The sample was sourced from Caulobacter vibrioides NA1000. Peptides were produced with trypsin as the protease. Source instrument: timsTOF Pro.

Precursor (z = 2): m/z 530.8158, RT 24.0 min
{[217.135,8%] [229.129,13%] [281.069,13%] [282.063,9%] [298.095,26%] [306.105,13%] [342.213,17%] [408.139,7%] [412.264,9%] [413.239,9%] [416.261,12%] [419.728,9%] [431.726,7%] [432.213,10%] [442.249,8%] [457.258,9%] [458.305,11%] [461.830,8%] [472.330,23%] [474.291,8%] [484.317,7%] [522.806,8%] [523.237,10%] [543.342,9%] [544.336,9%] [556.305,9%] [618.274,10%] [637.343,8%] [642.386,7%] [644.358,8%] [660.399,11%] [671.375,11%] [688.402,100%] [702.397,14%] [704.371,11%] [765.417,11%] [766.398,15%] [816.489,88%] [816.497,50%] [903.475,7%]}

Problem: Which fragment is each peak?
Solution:
- y4+, 472.33
- y6+, 688.40
- y7+, 816.50
- b6+, 702.40
- y2-NH3+, 229.13
- y3-NH3+, 342.21
- y6-NH3+, 671.38
- b4-H2O+, 442.25
- a2+, 217.14

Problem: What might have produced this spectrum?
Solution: MIKSELIAR
Assignment confidence: 0.99

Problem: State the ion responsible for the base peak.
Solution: The peak at m/z 688.402 is the ion y6+, which here means the last 6 residues (SELIAR), charge 1+.